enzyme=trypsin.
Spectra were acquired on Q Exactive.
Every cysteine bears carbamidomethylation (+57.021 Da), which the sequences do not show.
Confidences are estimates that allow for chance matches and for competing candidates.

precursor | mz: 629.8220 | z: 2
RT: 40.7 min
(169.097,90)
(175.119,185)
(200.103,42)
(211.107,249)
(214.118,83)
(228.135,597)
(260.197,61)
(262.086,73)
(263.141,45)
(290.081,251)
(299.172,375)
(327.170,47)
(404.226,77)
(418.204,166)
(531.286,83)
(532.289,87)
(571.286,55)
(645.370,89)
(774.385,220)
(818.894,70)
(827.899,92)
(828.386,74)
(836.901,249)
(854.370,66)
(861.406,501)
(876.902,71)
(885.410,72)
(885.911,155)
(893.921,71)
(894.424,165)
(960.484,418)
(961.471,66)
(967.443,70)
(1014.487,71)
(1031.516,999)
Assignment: VQAVSNELGGER (99%)
Elemental formula: C51H87N17O20 | Precursor mass error: -1.5 ppm | Intensity explained: 61% | Bonds covered: 6 of 11 | Observed mass: 1257.629 Da
Explained peaks:
175.119 → y1
200.103 → internal QA
211.107 → b2-NH3
228.135 → b2
299.172 → b3
418.204 → y4
531.286 → y5
571.286 → y11-H2O²⁺
861.406 → y8
960.484 → y9
1014.487 → y10-NH3
1031.516 → y10